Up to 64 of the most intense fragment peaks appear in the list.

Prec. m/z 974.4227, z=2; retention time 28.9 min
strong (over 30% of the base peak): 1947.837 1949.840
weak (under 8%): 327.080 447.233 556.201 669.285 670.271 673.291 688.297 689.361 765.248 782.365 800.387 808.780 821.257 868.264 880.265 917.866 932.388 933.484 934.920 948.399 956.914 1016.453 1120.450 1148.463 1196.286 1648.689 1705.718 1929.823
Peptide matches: {"IEGSGDQIDTY[Phospho]ELSGGAR": "90%"}
Formula: C77H123N22O35P | Calculated mass: 1946.8259 Da | Error: +2.5 ppm | Intensity explained: 67% | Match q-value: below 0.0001 | Species: Homo sapiens
Fragment assignments:
ion	m/z
y5	447.23
y7 +EL	689.36
y8 +Y[Phospho]	932.39
y10 +DT	1148.46
y15	1648.69
y16 +G	1705.72
y17^2 +E	917.87
b8	800.39
b10 +DT	1016.45
b7-H2O	669.29
b7-NH3	670.27
b8-H2O	782.37
prec	1947.84

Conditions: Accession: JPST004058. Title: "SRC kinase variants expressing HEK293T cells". Source organism: Homo sapiens. Protein cleavage by trypsin.